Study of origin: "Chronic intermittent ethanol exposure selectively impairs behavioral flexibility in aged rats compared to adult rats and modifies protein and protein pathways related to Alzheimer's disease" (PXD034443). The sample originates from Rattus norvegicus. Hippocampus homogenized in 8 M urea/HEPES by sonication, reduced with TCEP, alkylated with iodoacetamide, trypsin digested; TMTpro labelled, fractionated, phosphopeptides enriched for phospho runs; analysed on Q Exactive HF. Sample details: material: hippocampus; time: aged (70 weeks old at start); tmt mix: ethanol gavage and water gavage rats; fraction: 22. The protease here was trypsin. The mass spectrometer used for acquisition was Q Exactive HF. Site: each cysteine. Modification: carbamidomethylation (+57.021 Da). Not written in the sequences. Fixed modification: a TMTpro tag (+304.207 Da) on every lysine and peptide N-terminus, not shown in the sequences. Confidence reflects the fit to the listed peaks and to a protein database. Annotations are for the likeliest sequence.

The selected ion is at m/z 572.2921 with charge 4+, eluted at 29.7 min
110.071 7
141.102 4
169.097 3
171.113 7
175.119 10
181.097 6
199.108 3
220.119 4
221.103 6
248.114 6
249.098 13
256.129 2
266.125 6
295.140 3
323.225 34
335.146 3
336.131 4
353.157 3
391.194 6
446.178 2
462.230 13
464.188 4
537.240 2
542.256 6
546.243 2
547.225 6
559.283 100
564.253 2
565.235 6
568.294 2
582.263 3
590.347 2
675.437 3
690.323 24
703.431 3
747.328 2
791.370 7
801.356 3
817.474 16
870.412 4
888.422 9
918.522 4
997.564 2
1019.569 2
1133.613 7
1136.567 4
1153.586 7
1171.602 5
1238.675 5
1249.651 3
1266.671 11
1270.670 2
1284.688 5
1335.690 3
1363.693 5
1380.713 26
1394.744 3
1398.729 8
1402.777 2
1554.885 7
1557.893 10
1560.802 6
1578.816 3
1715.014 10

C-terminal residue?
Arginine, i.e. R.

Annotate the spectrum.
175.119 y1 +R; 391.194 y3 +SE; 462.230 y4 +A; 559.283 y5 +P; 690.323 y6 +M; 791.370 y7 +T; 888.422 y8 +P; 1171.602 b8; 1284.688 b9 +L; 1398.729 b10 +N; 542.256 y5-NH3; 870.412 y8-H2O; 1153.586 b8-H2O; 1266.671 b9-H2O; 1380.713 b10-H2O; 1578.816 b12-H2O; 141.102 internal PA-CO; 169.097 internal PA; 171.113 internal TP-CO; 181.097 internal TP-H2O; 199.108 internal TP; 256.129 internal PAS; 335.146 internal HSQ-H2O; 353.157 internal HSQ; 110.071 immonium H

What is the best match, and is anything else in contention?
* QHSQTPSTLNPTMPASER (99%)